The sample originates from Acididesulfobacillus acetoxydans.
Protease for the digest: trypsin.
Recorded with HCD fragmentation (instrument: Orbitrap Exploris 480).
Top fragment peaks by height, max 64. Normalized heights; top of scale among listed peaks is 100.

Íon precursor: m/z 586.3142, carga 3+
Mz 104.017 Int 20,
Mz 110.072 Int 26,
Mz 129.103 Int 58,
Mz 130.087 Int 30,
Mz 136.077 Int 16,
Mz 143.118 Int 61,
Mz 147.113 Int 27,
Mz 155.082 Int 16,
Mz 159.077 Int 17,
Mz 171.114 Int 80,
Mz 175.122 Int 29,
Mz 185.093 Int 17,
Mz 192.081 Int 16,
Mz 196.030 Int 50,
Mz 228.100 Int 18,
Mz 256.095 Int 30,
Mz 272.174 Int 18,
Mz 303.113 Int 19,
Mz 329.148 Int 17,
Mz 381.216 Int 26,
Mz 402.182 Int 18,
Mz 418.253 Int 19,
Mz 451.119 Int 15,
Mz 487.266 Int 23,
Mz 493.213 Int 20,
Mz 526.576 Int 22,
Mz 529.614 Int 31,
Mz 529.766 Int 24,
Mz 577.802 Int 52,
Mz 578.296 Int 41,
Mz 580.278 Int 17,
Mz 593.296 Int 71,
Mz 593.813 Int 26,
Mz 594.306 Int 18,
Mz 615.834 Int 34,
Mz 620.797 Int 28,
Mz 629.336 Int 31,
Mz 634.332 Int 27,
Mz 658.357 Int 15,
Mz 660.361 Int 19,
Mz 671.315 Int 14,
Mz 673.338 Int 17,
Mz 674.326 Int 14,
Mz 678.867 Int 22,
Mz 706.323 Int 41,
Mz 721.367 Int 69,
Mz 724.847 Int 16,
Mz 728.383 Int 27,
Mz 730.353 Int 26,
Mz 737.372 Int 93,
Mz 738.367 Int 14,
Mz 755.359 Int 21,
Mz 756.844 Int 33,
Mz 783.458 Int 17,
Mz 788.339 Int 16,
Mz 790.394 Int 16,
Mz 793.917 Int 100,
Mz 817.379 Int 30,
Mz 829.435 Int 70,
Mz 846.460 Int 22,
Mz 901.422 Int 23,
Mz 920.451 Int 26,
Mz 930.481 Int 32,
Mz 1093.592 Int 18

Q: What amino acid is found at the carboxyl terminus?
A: Lysine, i.e. K.

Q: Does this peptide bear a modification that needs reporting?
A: No, there is none to report.

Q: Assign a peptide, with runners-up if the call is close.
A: VALGADHGGYELKEAVK
Posterior probability: 99%
Next best: nothing close

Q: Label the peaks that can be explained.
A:
  110.072 immonium H
  129.103 y1-H2O
  130.087 y1-NH3
  136.077 immonium Y
  143.118 a2
  147.113 y1
  171.114 b2
  529.614 y15+++
  615.834 y11++
  673.338 y12++
  721.367 b8
  737.372 y14++
  793.917 y15++
  829.435 y16++
  1093.592 y10